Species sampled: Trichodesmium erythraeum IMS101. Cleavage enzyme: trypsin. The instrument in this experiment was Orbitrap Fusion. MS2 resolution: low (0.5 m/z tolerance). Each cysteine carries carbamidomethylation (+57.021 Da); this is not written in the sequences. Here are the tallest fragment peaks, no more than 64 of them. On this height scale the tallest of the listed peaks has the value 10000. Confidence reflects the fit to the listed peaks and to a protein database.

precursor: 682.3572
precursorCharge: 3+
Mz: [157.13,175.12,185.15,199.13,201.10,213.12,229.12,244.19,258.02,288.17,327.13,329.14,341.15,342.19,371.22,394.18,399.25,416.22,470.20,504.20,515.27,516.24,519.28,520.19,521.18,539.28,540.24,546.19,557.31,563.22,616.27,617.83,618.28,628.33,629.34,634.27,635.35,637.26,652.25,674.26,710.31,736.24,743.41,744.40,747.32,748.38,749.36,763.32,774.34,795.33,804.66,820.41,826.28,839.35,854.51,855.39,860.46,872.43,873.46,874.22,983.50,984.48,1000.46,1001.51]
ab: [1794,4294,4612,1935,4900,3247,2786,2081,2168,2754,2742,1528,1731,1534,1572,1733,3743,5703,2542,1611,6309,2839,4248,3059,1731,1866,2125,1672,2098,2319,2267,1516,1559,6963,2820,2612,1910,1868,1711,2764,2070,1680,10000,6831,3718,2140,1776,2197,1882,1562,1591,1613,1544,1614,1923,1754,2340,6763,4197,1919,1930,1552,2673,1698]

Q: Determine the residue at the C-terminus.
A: Arginine, i.e. R.

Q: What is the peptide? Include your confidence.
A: VLEQSIIDM[Oxidation]QEDLVQLR (prob. 99%)

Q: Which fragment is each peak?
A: [(175.12, "y1"), (185.15, "a2"), (213.12, "b2"), (288.17, "y2"), (416.22, "y3"), (470.20, "b4"), (515.27, "y4"), (516.24, "y4 M+1"), (539.28, "b5-H2O"), (540.24, "b5-NH3"), (557.31, "b5"), (628.33, "y5"), (629.34, "y5 M+1"), (652.25, "b11++ or b6-H2O"), (743.41, "y6"), (872.43, "y7"), (873.46, "y7 M+1"), (983.50, "y8-NH3"), (1000.46, "y8"), (1001.51, "y8 M+1")]

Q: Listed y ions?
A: y1, y2, y3, y4, y5, y6, y7 and y8.